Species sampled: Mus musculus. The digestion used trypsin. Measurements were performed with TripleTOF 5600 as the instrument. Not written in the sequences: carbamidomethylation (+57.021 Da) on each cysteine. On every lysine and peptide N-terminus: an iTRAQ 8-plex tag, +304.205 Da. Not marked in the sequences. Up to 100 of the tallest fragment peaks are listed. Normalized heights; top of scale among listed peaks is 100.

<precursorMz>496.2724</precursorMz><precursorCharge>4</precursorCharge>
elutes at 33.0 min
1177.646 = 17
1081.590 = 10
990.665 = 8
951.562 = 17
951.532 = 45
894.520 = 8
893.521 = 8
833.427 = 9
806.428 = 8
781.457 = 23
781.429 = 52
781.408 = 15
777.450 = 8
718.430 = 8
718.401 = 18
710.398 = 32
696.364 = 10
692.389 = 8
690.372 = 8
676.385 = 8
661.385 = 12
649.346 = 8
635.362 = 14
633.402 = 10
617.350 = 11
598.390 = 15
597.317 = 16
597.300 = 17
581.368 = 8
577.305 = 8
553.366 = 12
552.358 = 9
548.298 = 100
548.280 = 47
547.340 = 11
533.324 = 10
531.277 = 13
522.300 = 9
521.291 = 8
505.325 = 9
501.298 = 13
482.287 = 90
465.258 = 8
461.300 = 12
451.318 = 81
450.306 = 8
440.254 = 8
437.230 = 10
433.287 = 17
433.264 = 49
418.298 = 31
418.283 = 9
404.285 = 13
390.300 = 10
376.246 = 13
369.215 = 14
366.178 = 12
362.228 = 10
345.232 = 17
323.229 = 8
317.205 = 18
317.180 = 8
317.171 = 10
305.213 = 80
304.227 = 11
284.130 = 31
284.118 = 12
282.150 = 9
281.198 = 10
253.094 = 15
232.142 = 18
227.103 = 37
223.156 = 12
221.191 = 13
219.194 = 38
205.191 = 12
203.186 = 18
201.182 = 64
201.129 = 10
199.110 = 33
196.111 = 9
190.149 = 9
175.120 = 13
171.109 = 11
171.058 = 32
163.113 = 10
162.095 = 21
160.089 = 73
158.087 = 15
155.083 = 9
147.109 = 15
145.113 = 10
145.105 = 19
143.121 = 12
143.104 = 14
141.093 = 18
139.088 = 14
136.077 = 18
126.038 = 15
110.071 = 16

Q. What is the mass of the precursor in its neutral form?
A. 1981.060 Da; that is (m/z − 1.00728) times 4.

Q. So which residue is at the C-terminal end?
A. Residue: arginine (R).

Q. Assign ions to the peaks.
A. {"175.12": "y(1) +R", "232.14": "y(2) +G", "482.29": "y(4) +HL", "597.32": "y(5) +D", "710.40": "y(6) +L", "781.43": "y(7) +A", "894.52": "y(8) +I", "951.53": "y(9) +G", "1177.65": "y(11) +PE", "433.26": "b(1) +Q", "548.30": "b(2) +D", "661.39": "b(3) +L", "718.40": "b(4) +G", "465.26": "y(4)-NH3", "692.39": "y(6)-H2O", "531.28": "b(2)-NH3", "366.18": "LDH internal", "110.07": "imm. H", "305.21": "whole tag"}

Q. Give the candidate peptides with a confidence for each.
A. QDLGSPEGIALDHLGR, near certain, 99%

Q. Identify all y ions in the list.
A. y1, y2, y4, y5, y6, y7, y8, y9 and y11.

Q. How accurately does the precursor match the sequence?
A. Calculated m/z 496.2707 implies an error of +3.5 ppm.

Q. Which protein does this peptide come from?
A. Nidogen-1 (Nid1, P10493), residues 1016 to 1031.